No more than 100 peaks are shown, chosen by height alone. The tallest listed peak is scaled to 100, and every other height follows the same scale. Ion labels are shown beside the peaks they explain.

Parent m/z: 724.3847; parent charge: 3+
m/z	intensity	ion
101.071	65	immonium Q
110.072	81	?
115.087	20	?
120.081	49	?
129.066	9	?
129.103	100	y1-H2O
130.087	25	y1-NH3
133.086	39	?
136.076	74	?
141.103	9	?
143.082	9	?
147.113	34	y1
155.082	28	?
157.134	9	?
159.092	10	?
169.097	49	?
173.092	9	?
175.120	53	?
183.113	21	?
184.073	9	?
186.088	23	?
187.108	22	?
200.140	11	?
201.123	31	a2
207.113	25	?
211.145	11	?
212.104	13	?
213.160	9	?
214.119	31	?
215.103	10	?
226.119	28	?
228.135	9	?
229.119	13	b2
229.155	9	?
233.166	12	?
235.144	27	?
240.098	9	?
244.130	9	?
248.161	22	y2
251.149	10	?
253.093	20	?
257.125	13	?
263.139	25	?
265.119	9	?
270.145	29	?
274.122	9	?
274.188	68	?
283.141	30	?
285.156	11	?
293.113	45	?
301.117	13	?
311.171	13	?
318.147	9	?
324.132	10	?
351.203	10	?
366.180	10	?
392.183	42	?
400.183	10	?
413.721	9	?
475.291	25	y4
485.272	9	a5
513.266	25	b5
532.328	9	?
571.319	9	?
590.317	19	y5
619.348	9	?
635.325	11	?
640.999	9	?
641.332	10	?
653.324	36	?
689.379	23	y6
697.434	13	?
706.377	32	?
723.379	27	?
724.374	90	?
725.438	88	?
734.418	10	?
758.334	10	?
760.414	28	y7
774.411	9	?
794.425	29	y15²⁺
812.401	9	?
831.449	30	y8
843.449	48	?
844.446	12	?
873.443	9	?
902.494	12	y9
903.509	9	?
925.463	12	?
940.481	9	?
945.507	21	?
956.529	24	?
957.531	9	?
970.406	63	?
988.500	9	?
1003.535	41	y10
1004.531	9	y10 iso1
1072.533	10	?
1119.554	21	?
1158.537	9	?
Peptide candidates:
- LDGQVATQQQVTAAAVDNLTK	99%
Formula: C91H155N27O34
Calculated mass: 2170.1230 Da
Matched intensity: 23%
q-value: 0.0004
Source protein: G2/M phase checkpoint control protein Sum2 (NCU03366, Q7RX24)
Precursor neutral mass: 2170.132 Da

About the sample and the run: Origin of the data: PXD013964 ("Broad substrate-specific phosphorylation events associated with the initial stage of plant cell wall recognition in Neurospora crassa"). Material from Neurospora crassa was analysed. Sample conditions: strain: FGSC 2489; genotype: wild type; medium: Vogel's salts, pre-grown on 2% sucrose; treatment: cellobiose; dose: 0.5%; time: 2 minute. Digestion enzyme: trypsin. Tandem mass spectra were obtained on Q Exactive.